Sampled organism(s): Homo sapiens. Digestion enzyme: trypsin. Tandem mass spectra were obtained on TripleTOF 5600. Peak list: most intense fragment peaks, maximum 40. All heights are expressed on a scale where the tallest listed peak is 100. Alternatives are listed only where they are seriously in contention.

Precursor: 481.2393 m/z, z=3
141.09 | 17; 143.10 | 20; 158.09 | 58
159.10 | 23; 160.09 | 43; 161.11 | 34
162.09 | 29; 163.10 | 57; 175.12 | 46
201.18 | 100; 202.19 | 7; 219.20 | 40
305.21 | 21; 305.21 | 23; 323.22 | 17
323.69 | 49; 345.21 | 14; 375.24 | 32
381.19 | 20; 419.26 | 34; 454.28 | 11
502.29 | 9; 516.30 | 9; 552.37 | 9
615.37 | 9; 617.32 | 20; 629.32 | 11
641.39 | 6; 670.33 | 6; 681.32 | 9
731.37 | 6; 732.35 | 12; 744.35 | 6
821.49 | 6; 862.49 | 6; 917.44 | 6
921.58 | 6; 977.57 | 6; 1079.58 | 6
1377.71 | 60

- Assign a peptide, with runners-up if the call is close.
  #1 (+304.21)-NM(+15.99)DDDRLSR (firm)

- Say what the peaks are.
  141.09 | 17 none; 143.10 | 20 none; 158.09 | 58 none
159.10 | 23 none; 160.09 | 43 none; 161.11 | 34 none
162.09 | 29 none; 163.10 | 57 none; 175.12 | 46 y1
201.18 | 100 none; 202.19 | 7 none; 219.20 | 40 none
305.21 | 21 none; 305.21 | 23 none; 323.22 | 17 none
323.69 | 49 y5^2; 345.21 | 14 none; 375.24 | 32 y3
381.19 | 20 y6^2; 419.26 | 34 b1; 454.28 | 11 none
502.29 | 9 none; 516.30 | 9 none; 552.37 | 9 none
615.37 | 9 none; 617.32 | 20 b3-CH4SO; 629.32 | 11 none
641.39 | 6 none; 670.33 | 6 none; 681.32 | 9 b3
731.37 | 6 none; 732.35 | 12 b4-CH4SO; 744.35 | 6 none
821.49 | 6 none; 862.49 | 6 none; 917.44 | 6 none
921.58 | 6 none; 977.57 | 6 none; 1079.58 | 6 none
1377.71 | 60 none